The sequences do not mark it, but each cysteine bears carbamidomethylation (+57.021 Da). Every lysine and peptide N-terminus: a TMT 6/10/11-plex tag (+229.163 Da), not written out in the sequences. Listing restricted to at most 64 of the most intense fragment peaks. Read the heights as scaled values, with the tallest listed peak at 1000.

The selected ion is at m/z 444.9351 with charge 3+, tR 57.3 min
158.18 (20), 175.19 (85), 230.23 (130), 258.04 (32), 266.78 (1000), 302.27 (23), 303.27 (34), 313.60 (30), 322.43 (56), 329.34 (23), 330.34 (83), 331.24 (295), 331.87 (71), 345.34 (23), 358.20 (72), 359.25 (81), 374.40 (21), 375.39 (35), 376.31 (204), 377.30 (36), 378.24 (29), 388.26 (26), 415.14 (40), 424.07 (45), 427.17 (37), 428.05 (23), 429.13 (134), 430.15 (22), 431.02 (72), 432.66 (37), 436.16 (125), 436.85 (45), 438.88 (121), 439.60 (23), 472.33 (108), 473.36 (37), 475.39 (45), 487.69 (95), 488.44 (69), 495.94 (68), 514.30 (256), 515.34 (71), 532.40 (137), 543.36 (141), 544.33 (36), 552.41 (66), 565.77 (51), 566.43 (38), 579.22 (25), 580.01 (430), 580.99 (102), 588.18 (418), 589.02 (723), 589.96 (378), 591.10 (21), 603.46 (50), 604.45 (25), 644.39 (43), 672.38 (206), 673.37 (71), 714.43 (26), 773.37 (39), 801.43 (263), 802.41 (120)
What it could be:
#1 ELAEEKR - 0.80
Neutral mass: 1331.783 Da
Interpreted peaks: 175.19 -> y1 +R, 532.40 -> y2 +K, 266.78 -> y2++, 487.69 -> y6++, 359.25 -> b1 +E, 472.33 -> b2 +L, 543.36 -> b3 +A, 672.38 -> b4 +E, 801.43 -> b5 +E, 580.01 -> b6++ +K, 514.30 -> y2-H2O, 331.24 -> a1 or y3++, 473.36 -> b2 isotope, 544.33 -> b3 isotope, 673.37 -> b4 isotope, 802.41 -> b5 isotope

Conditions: Origin (species): Homo sapiens. Enzyme: trypsin. Ions fragmented via CID. Fragments were measured at unit resolution, so match them within 0.5 m/z.